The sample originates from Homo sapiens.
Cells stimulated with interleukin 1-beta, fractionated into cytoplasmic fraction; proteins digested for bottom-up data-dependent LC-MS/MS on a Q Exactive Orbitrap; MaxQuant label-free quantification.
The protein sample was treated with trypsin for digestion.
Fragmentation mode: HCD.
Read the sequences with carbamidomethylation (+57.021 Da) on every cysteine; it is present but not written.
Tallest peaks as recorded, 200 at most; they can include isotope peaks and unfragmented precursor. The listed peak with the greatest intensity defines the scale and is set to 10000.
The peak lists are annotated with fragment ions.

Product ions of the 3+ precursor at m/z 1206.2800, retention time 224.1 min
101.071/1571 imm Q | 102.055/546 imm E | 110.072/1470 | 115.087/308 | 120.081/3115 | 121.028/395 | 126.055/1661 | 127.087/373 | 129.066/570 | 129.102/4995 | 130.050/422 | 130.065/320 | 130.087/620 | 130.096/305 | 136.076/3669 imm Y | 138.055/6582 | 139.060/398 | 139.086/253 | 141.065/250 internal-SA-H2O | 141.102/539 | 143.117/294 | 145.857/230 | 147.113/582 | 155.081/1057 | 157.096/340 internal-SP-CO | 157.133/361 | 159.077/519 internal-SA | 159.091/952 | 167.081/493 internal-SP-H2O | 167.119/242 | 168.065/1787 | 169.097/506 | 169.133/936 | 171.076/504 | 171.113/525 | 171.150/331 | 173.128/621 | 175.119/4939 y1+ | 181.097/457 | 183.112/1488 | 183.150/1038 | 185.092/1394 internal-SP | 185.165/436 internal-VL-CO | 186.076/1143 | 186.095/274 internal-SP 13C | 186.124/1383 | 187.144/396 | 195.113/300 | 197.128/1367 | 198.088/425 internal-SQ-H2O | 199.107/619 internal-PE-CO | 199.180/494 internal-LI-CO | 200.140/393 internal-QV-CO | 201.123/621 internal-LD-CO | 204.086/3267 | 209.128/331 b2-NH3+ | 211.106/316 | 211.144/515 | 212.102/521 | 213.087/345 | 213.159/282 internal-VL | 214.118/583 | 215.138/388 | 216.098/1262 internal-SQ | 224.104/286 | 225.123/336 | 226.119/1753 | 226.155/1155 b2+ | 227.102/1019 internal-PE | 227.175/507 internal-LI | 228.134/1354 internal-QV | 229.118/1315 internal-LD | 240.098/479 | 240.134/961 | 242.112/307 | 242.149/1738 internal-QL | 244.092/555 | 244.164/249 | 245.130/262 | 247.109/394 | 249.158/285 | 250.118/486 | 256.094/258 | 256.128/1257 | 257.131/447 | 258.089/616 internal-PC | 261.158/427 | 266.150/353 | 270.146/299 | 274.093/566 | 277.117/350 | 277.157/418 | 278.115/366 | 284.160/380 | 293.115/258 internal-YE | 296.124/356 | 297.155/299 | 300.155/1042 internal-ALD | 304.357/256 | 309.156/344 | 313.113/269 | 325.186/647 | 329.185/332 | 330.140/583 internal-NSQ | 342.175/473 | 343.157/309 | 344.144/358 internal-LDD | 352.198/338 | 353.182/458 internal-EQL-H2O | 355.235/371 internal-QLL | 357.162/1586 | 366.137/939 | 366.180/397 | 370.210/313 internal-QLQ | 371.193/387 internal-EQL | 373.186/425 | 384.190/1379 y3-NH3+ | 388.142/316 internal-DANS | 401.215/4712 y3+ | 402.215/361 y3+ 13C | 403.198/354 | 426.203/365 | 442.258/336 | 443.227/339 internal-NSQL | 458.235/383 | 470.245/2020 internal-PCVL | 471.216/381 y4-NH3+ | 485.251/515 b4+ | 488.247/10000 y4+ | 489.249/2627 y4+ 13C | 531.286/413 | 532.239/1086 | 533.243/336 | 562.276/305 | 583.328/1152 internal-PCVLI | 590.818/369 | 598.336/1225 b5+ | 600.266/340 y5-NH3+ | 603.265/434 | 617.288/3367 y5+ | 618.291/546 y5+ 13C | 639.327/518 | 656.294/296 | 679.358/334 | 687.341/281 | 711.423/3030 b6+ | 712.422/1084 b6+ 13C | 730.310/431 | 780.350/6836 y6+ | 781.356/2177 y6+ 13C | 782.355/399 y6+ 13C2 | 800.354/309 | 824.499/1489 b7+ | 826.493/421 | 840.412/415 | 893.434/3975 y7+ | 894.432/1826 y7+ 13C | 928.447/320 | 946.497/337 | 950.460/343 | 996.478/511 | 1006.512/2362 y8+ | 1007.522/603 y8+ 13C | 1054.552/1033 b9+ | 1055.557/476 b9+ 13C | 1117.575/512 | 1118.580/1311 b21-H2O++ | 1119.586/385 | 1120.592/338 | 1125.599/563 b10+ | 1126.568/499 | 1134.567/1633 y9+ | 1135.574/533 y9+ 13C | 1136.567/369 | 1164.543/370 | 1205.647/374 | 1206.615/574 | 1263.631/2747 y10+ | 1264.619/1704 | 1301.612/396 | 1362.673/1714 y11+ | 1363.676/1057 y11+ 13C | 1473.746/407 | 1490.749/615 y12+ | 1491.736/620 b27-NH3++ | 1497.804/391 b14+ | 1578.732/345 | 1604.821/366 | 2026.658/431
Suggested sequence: KPCVLILDDATSALDANSQLQVEQLLYESPER with an M+1 precursor [0.85]; other [0.15]
PTMs: only the fixed ones
Chemical formula: C156H255N41O55S
Theoretical neutral mass: 3614.8138 Da
Backbone bonds with an ion: 19 of 31
Precursor neutral mass: 3615.818 Da (M+1 peak)
Order not shown by the fragments: K1-P2, C3-V4, T11-L14, D15-L20, P30-E31